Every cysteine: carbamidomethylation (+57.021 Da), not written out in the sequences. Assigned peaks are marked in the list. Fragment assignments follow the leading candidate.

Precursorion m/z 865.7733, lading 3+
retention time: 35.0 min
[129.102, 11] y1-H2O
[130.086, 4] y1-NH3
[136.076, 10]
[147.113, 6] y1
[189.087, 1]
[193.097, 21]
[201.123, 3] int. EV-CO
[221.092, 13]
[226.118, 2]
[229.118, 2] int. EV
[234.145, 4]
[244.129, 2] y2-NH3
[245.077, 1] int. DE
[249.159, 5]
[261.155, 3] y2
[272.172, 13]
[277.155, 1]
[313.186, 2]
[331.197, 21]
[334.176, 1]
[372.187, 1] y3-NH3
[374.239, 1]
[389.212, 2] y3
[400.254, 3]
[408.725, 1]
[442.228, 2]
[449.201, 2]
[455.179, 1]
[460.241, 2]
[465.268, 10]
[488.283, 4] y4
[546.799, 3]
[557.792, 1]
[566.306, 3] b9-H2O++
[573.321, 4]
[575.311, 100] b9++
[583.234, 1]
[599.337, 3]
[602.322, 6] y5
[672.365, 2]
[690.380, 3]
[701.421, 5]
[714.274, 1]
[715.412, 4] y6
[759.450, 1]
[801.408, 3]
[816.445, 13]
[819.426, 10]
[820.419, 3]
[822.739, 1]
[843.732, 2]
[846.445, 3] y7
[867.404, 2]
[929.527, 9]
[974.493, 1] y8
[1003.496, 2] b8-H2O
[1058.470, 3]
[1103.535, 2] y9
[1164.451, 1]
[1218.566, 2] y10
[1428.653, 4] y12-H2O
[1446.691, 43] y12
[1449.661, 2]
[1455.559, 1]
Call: (+42.01)-IFRGRMSMKEVDEQMLNVQNK
ID confidence: probable, 90%
Mods: acetylation on the N-terminus
Theoretical neutral mass: 2594.2767 Da
Precursor mass error: +8.2 ppm
Share of listed intensity explained: 52%
Bond coverage: 11 of 20
Measured neutral mass: 2594.298 Da
Stretches of unproven order: I1-K9, E10-V11

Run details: The sample derives from Homo sapiens. Sample details: material: ejaculated spermatozoa. Spectra were acquired by HCD fragmentation.